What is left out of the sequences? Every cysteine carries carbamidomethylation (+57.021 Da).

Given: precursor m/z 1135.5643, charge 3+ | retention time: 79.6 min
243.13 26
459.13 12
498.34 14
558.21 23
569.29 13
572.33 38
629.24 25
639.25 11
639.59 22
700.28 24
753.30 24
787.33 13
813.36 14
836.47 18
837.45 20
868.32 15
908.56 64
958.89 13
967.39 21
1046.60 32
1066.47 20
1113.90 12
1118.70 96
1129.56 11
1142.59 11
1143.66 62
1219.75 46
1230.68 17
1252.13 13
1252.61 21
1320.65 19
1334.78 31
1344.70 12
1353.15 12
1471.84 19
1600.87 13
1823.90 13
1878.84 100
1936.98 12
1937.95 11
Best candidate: EIVSQSSGDAFPHIICGDFNSPPLSAGYLVAR, highly likely, 90%
Modifications: only the fixed ones
Elemental formula: C151H230N40O48S
Precursor error: +6.0 ppm
Share of listed intensity explained: 24%
Bonds covered: 8 of 31
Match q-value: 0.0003
Protein match: Endonuclease/exonuclease/phosphatase domain-containing protein (DPMN_046475, A0A9D4D6V4)
Position in protein: 889-920
Measured neutral mass: 3403.671 Da
Matched peaks: 836.47 (y8), 1046.60 (y10), 1143.66 (y11), 572.33 (y11^2+), 1230.68 (y12), 1823.90 (y17), 1936.98 (y18), 1142.59 (y21^2+), 243.13 (b2), 1129.56 (p-H2O^3+)

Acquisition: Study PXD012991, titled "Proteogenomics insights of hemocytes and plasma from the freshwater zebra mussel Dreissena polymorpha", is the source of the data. The sample was taken from Dreissena polymorpha. The proteins underwent trypsin digestion. The peptides were measured on Q Exactive.